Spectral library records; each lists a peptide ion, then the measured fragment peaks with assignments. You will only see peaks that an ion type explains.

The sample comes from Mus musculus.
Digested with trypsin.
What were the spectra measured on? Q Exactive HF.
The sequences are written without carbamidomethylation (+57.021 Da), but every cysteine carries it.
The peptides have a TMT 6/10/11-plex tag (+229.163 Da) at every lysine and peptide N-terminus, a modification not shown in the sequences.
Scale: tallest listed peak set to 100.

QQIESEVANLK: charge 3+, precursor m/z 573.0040
102.06 36 Imm-E
158.09 9 internal AN-CO
186.09 6 internal AN
199.07 19 internal ES-H2O
217.08 13 internal ES
230.17 71 intact tag
330.24 7 a1
358.23 28 b1
376.28 100 y1
458.29 8 a2
486.29 79 b2
489.36 32 y2
571.38 11 a3
586.38 13 y3-NH3
599.37 39 b3
603.40 32 y3
657.42 13 y4-NH3
674.44 27 y4
700.42 6 a4
728.42 38 b4
797.44 21 b5-H2O
815.45 21 b5
916.50 16 a6
926.48 11 b6-H2O
944.49 40 b6
Match probability: 0.99